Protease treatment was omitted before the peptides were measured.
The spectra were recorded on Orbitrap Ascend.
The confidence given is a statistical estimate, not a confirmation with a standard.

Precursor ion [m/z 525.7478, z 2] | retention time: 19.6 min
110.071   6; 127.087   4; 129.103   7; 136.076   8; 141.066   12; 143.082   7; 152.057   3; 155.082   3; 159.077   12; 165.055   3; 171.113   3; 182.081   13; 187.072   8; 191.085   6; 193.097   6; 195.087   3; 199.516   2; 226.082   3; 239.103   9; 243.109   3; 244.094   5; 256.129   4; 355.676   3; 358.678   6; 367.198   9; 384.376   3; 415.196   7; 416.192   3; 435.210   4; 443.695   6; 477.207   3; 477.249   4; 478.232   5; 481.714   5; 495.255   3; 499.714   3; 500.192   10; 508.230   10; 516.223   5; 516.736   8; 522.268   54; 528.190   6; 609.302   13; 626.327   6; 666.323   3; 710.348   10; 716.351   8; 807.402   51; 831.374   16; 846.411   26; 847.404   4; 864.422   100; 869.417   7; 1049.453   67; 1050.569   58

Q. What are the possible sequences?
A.
  GEGPTNQKGY, probability 99%

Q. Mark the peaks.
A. {"127.09": "int. GP-CO", "136.08": "imm. Y", "155.08": "int. GP", "159.08": "a2", "182.08": "y1", "187.07": "b2", "226.08": "b3-H2O", "239.10": "y2", "243.11": "int. NQ", "244.09": "b3", "256.13": "int. GPT", "355.68": "y6 2+", "367.20": "y3", "435.21": "b9 2+", "477.25": "y4-H2O", "478.23": "y4-NH3", "495.26": "y4", "609.30": "y5", "626.33": "int. PTNQKG", "710.35": "y6", "807.40": "y7", "846.41": "y8-H2O", "847.40": "y8-NH3", "864.42": "y8", "869.42": "b9"}
Likely also present: SMDGHPSRY [z=2] - y4 522.27, b5 528.19, y6 716.35, y7 831.37